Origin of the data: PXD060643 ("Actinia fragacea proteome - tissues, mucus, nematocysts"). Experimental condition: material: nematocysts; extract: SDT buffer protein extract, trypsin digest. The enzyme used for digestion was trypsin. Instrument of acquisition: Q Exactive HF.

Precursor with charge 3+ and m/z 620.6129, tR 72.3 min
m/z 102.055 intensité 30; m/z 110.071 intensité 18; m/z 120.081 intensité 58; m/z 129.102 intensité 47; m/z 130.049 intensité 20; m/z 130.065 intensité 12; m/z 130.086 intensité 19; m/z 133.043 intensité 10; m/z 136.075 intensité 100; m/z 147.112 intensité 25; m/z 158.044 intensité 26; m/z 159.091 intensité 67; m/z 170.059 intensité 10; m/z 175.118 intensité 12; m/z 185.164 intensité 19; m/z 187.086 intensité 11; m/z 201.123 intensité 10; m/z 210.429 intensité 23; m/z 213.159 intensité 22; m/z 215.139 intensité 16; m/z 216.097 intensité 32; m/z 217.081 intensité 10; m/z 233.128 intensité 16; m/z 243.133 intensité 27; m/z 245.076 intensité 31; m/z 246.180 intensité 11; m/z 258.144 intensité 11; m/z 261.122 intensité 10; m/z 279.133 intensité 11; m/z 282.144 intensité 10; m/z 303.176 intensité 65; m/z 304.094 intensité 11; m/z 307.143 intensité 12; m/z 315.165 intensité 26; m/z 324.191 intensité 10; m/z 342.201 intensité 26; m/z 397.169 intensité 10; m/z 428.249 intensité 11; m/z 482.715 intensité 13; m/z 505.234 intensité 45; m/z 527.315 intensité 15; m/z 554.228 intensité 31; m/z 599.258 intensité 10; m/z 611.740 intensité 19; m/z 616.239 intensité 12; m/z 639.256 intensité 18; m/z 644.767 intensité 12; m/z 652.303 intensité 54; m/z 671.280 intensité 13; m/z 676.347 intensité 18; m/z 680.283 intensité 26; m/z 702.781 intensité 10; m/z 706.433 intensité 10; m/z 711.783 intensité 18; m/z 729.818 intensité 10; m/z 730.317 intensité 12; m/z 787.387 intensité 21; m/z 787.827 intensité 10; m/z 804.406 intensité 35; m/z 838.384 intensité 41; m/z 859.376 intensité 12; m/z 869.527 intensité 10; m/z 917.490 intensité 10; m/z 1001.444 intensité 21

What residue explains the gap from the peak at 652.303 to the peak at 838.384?
Difference 186.081, in line with tryptophan (W) (residue mass 186.079).

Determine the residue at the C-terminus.
That is arginine (R).

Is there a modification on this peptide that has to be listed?
No modification to report.

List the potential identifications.
EGIDPSPYYWFSDQR, 0.99

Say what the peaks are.
  102.06 a1+
  120.08 imm(F)
  136.08 imm(Y)
  159.09 imm(W)
  175.12 y1+
  282.14 b3-H2O+
  303.18 y2+
  397.17 b4-H2O+
  505.23 y4+
  652.30 y5+
  838.38 y6+
  859.38 b8+
  1001.44 y7+

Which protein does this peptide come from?
Asparagine--tRNA ligase, cytoplasmic (LOC116293898, A0A6P8HQ84, Actinia tenebrosa), residues 555 to 569.

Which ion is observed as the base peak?
At m/z 136.075: imm(Y), corresponding to the immonium ion of tyrosine.

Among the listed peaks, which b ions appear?
b8.

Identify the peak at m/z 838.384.
The m/z 838.384 peak is y6+, meaning the last 6 residues (WFSDQR), charge 1+.